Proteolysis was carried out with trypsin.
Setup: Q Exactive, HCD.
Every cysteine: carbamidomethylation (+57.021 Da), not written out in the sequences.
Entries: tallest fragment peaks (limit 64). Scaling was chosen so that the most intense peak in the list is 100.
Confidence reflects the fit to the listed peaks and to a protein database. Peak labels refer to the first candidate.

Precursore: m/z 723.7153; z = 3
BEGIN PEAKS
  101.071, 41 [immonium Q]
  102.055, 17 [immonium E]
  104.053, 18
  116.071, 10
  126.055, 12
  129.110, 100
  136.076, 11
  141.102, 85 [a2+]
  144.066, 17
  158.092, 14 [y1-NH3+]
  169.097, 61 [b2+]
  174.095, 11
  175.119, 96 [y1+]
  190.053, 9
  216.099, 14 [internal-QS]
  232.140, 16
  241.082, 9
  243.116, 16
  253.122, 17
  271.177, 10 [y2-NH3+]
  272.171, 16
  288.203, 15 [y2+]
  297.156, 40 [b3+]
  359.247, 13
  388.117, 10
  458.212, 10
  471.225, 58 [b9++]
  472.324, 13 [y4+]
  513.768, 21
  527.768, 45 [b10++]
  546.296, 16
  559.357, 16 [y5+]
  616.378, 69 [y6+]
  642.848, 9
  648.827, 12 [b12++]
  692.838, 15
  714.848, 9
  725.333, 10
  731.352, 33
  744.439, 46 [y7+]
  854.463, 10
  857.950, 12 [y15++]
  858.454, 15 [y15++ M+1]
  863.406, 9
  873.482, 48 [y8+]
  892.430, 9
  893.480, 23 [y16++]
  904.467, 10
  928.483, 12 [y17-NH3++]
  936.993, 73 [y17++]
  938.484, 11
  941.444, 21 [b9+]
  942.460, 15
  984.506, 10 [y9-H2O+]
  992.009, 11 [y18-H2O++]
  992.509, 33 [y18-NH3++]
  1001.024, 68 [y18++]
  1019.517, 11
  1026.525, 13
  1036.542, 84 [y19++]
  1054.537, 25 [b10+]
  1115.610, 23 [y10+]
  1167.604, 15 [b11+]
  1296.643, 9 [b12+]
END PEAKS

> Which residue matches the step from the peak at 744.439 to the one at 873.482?
A gap of 129.043 fits glutamate (E), residue mass 129.043.

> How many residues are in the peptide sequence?
20 amino acid residues.

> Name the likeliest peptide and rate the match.
PAQSASRENLLEEQGSIALR 99%